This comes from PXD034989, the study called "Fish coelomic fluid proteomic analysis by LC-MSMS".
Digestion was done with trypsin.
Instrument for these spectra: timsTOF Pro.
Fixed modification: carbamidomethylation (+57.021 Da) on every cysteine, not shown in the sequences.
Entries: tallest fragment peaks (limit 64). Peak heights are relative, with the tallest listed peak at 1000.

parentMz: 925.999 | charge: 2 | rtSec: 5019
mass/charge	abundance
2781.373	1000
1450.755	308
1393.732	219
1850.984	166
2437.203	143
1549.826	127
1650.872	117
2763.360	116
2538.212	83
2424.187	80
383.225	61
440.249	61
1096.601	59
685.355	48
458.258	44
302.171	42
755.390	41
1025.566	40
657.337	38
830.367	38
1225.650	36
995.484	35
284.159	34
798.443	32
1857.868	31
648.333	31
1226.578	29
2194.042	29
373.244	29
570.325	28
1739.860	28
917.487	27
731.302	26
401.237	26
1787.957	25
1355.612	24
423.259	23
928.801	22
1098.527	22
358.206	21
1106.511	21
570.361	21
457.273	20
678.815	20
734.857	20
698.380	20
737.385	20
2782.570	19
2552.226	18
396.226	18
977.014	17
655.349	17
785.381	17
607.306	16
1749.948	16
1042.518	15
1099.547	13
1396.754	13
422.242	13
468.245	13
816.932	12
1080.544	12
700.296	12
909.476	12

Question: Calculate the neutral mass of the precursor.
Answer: (m/z − 1.00728) × 2 = 1849.983 Da.

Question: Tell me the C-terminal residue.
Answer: The residue is lysine (K).

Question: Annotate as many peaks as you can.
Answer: 423.26 is y3; 570.33 is y4; 685.36 is y5; 798.44 is y6; 1025.57 is y8; 1096.60 is y9; 1225.65 is y10; 1393.73 is y12; 1450.76 is y13; 1549.83 is y14; 1650.87 is y15; 1749.95 is y16; 302.17 is b3; 401.24 is b4; 458.26 is b5; 755.39 is b8; 909.48 is y7-NH3; 816.93 is y15-H2O++; 284.16 is b3-H2O; 383.23 is b4-H2O; 440.25 is b5-H2O; 737.39 is b8-H2O; 373.24 is a4; 917.49 is precursor-NH3++; 1850.98 is precursor; 468.25 is int. PAEAV

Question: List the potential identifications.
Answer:
1) TVTVGPAEAVQLDFYLK (99%)

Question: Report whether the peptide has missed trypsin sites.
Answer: None present.

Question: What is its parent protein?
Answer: Carboxypeptidase E (cpn1, A0A6P6QGA2, Carassius auratus), residues 402 to 418; the same sequence is also encoded elsewhere (other genes: 1).